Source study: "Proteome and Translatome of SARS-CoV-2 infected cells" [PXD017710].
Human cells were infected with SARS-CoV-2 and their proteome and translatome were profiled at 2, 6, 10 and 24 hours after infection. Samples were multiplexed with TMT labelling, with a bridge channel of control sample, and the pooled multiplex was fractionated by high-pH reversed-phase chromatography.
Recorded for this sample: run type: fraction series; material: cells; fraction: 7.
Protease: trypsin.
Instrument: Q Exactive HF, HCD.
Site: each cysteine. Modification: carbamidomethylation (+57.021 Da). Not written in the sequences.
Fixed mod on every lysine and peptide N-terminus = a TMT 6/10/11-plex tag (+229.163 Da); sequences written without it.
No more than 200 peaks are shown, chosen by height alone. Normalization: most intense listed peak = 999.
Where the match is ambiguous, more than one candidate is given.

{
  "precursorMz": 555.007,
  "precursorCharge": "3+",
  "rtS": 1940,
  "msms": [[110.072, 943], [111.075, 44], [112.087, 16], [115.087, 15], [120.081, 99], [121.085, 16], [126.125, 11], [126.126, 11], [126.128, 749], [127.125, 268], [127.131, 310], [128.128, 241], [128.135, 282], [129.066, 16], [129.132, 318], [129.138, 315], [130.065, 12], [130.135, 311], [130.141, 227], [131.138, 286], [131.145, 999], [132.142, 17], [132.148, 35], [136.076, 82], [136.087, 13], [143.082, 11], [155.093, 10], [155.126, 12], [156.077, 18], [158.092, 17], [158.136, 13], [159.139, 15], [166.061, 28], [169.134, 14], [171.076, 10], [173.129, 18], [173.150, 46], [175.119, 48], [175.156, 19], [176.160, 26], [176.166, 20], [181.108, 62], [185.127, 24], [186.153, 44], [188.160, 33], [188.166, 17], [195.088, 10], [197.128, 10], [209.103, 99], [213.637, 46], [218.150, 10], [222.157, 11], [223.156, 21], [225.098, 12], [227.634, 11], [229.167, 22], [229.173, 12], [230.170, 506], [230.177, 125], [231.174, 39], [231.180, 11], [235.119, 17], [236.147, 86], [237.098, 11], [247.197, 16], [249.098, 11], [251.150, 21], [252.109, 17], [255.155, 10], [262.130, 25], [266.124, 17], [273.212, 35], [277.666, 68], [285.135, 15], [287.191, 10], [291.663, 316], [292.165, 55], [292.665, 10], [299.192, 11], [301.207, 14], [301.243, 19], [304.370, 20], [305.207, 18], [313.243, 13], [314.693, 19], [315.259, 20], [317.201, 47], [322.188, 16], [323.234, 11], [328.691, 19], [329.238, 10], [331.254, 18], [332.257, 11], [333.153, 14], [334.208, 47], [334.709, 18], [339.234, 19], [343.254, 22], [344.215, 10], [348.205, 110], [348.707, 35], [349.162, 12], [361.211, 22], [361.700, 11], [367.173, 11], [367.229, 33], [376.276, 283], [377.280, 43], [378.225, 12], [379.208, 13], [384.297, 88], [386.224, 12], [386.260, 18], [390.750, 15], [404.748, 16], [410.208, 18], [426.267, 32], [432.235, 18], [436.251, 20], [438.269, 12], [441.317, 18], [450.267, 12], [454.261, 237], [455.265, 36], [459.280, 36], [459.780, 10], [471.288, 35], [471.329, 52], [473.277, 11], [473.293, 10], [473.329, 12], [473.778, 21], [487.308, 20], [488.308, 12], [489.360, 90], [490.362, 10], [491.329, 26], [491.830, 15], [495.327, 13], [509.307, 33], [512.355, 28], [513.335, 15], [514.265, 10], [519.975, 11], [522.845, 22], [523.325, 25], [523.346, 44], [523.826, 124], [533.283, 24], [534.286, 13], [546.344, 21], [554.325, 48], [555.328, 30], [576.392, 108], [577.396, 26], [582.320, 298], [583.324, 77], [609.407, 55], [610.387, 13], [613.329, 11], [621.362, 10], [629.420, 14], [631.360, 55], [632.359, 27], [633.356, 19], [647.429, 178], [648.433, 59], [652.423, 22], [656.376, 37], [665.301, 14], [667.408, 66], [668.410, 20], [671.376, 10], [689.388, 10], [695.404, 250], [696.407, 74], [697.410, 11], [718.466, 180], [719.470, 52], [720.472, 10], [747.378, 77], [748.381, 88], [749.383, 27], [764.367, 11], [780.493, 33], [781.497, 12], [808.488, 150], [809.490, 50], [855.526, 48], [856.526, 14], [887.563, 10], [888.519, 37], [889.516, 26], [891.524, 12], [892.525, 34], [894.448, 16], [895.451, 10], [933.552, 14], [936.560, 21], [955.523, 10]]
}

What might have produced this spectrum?
SHQLIHAASLK (99%)

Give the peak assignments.
110.07: imm H, 111.08: imm H M+1, 115.09: int. AA-CO, 126.13: reporter, 126.13: reporter, 126.13: reporter, 127.13: reporter, 127.13: reporter, 128.13: reporter, 128.14: reporter, 129.13: reporter, 129.14: reporter, 130.14: reporter, 130.14: reporter, 131.14: reporter, 131.15: reporter, 132.14: reporter M+1, 132.15: reporter M+1, 143.08: int. AA, 181.11: int. HA-CO, 209.10: int. HA, 223.16: int. IH-CO, 227.63: b2++, 230.17: intact tag, 231.17: intact tag M+1, 251.15: int. IH, 266.12: int. HQ, 291.66: b3++, 292.17: b3++ M+1, 292.67: b3++ M+2, 317.20: b1, 322.19: int. IHA, 348.21: b4++, 348.71: b4++ M+1, 367.17: int. HAAS, 376.28: y1, 377.28: y1 M+1, 379.21: int. HQL, 404.75: b5++, 426.27: a2, 436.25: b2-H2O, 454.26: b2, 455.27: b2 M+1, 473.28: b6++, 489.36: y2, 490.36: y2 M+1, 576.39: y3, 577.40: y3 M+1, 582.32: b3, 583.32: b3 M+1, 629.42: y4-H2O, 647.43: y4, 648.43: y4 M+1, 667.41: a4, 668.41: a4 M+1, 695.40: b4, 696.41: b4 M+1, 697.41: b4 M+2, 718.47: y5, 719.47: y5 M+1, 720.47: y5 M+2, 780.49: a5, 781.50: a5 M+1, 808.49: b5, 809.49: b5 M+1, 855.53: y6, 856.53: y6 M+1

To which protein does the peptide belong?
Zinc finger CCCH-type antiviral protein 1-like (ZC3HAV1L, Q96H79), residues 210 to 220.

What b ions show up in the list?
b1, b2, b3, b4, b5 and b6.

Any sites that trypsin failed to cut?
None.